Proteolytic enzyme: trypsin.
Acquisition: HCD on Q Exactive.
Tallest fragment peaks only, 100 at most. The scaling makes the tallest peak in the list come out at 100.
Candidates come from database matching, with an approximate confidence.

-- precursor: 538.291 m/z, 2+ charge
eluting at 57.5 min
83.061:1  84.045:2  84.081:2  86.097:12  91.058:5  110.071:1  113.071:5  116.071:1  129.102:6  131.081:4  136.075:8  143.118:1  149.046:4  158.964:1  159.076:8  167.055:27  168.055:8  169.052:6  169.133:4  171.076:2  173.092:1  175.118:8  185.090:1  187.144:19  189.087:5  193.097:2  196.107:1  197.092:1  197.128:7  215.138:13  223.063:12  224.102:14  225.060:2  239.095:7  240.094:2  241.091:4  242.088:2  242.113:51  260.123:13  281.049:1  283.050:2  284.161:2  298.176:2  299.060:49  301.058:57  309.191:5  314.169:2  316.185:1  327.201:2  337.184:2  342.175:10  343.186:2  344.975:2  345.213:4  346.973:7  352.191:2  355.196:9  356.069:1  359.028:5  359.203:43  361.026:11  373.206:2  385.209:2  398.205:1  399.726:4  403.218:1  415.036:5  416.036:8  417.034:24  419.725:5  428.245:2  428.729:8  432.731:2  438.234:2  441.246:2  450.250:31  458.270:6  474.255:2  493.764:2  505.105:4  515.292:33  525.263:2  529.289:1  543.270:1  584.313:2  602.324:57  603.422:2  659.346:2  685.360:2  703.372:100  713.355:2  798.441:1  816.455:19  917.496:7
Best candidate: TSALTQGLER
Match confidence: fairly high
Alternative assignments: nothing close
Elemental formula: C44H78N14O17 | Calculated monoisotopic mass: 1074.5669 Da | Backbone bonds with an ion: 5 of 9 | Stretches of unproven order: T1-S2, Q6-E9
Fragment annotation:
y1 175.12
y6 703.37
y6 2+ 352.19
y7 816.46
b2 189.09
b3 260.12
b4 373.21
b5 474.26
y6-H2O 685.36
y6-H2O 2+ 343.19
y7-H2O 798.44
y7-H2O 2+ 399.73
b2-H2O 171.08
b3-H2O 242.11
b4-H2O 355.20
a4 345.21
p-H2O 2+ 529.29
immonium E-H2O 84.05
immonium L/I 86.10